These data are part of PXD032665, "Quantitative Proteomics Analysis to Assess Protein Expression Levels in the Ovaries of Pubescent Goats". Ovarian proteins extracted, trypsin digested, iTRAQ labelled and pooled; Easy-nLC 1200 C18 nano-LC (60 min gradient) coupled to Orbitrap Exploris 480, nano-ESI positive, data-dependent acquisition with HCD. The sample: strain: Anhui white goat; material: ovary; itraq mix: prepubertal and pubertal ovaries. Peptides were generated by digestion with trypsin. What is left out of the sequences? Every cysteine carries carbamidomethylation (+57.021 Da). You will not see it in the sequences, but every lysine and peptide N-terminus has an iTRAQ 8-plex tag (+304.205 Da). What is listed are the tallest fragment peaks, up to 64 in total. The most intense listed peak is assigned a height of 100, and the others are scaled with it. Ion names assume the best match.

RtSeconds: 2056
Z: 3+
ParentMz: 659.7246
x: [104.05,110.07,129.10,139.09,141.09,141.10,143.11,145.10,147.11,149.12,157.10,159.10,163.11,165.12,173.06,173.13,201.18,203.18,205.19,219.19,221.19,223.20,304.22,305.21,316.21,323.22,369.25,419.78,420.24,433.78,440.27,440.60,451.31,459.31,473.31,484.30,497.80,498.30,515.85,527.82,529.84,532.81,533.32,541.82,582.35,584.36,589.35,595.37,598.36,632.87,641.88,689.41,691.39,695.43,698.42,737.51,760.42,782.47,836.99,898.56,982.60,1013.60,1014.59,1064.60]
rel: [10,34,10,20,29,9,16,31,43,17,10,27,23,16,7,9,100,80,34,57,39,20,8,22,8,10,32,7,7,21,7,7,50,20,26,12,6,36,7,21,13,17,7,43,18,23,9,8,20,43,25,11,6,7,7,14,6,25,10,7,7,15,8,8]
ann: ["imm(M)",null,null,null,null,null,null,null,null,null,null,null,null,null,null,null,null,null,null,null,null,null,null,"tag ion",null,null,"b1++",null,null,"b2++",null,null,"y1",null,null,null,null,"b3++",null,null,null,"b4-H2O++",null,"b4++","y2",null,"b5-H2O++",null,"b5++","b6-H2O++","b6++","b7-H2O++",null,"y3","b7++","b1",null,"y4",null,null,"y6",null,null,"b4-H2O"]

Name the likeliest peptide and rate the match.
KEESISLMK
Posterior probability: 0.90
Alternative assignments: none

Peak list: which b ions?
b1, b2, b3, b4, b5, b6 and b7.